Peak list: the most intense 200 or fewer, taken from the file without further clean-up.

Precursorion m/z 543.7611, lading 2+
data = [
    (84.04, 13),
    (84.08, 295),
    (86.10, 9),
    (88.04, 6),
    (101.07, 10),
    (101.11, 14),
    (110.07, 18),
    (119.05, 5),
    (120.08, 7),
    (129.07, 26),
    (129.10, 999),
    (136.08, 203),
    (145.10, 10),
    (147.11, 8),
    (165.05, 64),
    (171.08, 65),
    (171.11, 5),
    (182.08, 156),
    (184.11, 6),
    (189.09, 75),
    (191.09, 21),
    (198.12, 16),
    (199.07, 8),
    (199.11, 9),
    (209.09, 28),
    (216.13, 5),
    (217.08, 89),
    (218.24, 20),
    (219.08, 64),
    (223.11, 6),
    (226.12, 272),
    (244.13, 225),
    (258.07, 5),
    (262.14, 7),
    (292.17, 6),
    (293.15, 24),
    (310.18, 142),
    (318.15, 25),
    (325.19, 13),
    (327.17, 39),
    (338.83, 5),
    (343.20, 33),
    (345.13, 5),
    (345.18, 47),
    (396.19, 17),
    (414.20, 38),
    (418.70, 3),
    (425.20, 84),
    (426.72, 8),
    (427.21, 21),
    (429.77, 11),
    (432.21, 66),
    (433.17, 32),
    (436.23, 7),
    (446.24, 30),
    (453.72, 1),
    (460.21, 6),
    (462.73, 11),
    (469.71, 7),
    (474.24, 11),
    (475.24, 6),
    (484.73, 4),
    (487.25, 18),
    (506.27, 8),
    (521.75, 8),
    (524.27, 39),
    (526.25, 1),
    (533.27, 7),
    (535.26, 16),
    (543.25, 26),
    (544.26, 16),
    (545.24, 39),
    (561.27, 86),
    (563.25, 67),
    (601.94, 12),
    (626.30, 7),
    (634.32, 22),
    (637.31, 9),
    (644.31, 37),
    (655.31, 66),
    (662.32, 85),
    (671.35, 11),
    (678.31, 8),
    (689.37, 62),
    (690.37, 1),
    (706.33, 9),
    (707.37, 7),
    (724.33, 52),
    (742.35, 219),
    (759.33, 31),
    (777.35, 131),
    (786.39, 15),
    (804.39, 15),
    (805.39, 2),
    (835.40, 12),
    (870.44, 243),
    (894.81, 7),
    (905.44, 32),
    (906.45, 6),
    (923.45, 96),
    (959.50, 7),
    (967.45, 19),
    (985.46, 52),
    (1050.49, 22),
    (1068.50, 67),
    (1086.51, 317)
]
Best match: TDKSMVDKY (very strong)
Molecular formula: C46H75N11O17S
Monoisotopic mass: 1085.5063 Da
Bond coverage: 8 of 8
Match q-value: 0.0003
Source protein: Proteasome adapter and scaffold protein ECM29 (ECPAS, Q5VYK3)
Residues: 1151-1159
Stretches of unproven order: none
Peak annotations:
182.08  y1 +Y
310.18  y2 +K
425.20  y3 +D
524.27  y4 +V
655.31  y5 +M
742.35  y6 +S
870.44  y7 +K
985.46  y8 +D
217.08  b2 +TD
345.18  b3 +K
432.21  b4 +S
563.25  b5 +M
662.32  b6 +V
777.35  b7 +D
905.44  b8 +K
292.17  y2-H2O
293.15  y2-NH3
506.27  y4-H2O
637.31  y5-H2O
724.33  y6-H2O
426.72  y7-H2O++
427.21  y7-NH3++
967.45  y8-H2O
199.07  b2-H2O
327.17  b3-H2O
414.20  b4-H2O
644.31  b6-H2O
759.33  b7-H2O
189.09  a2
535.26  a5
634.32  a6
1086.51  p
191.09  int SM-CO
198.12  int KS-H2O
216.13  int KS
219.08  int SM
244.13  int DK
318.15  int SMV
343.20  int VDK
433.17  int SMVD
446.24  int KSMV
474.24  int MVDK
84.08  imm K-NH3
88.04  imm D
101.11  imm K
136.08  imm Y
906.45  b8 isotope

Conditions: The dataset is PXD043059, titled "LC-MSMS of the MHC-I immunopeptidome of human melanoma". Species sampled: Homo sapiens. The sample: extract: MHC class I immunoprecipitated peptides. Digestion protocol: none (no protease). Acquisition was done on orbitrap.